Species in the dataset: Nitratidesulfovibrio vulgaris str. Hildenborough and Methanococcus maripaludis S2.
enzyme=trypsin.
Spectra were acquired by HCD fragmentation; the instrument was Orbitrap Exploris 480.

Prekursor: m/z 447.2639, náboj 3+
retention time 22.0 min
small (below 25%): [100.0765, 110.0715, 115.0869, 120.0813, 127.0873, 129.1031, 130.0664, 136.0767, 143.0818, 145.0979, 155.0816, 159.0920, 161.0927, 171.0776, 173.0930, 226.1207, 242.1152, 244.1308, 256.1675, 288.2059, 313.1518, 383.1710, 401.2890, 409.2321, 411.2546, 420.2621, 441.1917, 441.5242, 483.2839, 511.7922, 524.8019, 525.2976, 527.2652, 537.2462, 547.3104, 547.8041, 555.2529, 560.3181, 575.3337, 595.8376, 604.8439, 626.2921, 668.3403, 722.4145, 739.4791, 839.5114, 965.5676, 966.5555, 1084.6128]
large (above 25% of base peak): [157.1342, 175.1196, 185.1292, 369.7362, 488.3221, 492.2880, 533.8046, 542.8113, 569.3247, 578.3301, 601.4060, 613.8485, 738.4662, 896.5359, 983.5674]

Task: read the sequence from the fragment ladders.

The 3+ precursor ion, m/z 447.2639, has neutral mass 1338.770 Da.

Reading the y ions from the C-terminus, with water plus a proton (19.018) as the start:
y1 175.1196: +156.1018 = R
y2 288.2059: +113.0863 = L/I
y3 401.2890: +113.0831 = L/I
y4 488.3221: +87.0331 = S
y5 601.4060: +113.0839 = L/I
y6 738.4662: +137.0602 = H
y7 839.5114: +101.0452 = T
y8 896.5359: +57.0245 = G
y9 983.5674: +87.0315 = S
y10 1084.6128: +101.0454 = T
Whole peptide (MH+) minus the last y ion: 255.16 = a mass that would fit R + V

From the N-terminus, the b series, with one proton (1.007) as its origin:
b2 185.1292: +184.1219 = a mass that would fit A + L/I
b3 256.1675: +71.0383 = A

From these steps alone: [184.1219]ATSGTHLSLLR. Leu and Ile weigh the same, so both are written L.

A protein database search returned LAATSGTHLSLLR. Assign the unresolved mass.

Gap 184.1219 -> LA (184.121)
Calculated mass 1338.762 Da; observed 1338.770 Da.

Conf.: confident, 99%
Marked peaks: 157.1342 a(2), 578.3301 y(11)++, 542.8113 y(10)++, 185.1292 b(2), 492.2880 y(9)++, 601.4060 y(5), 488.3221 y(4), 983.5674 y(9), 738.4662 y(6), 613.8485 y(12)++, 569.3247 y(11)-H2O++, 369.7362 y(6)++, 896.5359 y(8), 175.1196 y(1), 533.8046 y(10)-H2O++, 110.0715 Imm-H, 604.8439 y(12)-H2O++, 145.0979 internal AT-CO, 483.2839 y(9)-H2O++, 173.0930 internal AT, 839.5114 y(7), 1084.6128 y(10), 143.0818 internal AA, 115.0869 internal AA-CO, 420.2621 y(7)++, 401.2890 y(3), 244.1308 internal AAT, 155.0816 internal AT-H2O, 288.2059 y(2), 383.1710 internal SGTH, 256.1675 b(3), 226.1207 internal AAT-H2O, 411.2546 y(7)-H2O++